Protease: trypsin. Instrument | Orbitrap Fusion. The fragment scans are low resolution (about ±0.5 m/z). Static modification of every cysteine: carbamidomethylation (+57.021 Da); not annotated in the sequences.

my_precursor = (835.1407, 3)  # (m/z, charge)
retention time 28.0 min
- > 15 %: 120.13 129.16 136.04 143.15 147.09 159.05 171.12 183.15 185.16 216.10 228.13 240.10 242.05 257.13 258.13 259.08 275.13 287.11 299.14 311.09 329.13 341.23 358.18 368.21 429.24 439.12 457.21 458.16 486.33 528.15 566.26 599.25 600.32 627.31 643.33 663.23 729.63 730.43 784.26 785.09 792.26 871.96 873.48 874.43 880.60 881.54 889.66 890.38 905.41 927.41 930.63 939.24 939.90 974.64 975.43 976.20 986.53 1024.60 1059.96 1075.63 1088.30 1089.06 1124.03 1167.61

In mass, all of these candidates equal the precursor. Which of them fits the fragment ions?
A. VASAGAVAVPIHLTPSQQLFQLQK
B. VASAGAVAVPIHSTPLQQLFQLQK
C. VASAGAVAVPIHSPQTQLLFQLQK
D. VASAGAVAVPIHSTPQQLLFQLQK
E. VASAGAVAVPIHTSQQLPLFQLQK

E, VASAGAVAVPIHTSQQLPLFQLQK. For the b and y ions, the match counts are 17 for A, 17 for B, 17 for C, 17 for D and 19 for E.

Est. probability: 0.99
Fragment ions:
- imm F, 120.13
- y1-H2O, 129.16
- a2, 143.15
- y1, 147.09
- b2, 171.12
- b3-H2O, 240.10
- y2-H2O, 257.13
- b3, 258.13
- y2, 275.13
- b4-H2O, 311.09
- b4, 329.13
- a5, 358.18
- b5-H2O, 368.21
- a6, 429.24
- b6-H2O, 439.12
- b6, 457.21
- b8, 627.31
- y5, 663.23
- y7, 873.48
- y7 M+1, 874.43
- y15 2+, 889.66
- y16 2+, 939.24
- y17 2+, 974.64
- y8, 986.53
- y19 2+, 1059.96
- y20 2+, 1088.30
- y21 2+, 1124.03
- y22 2+, 1167.61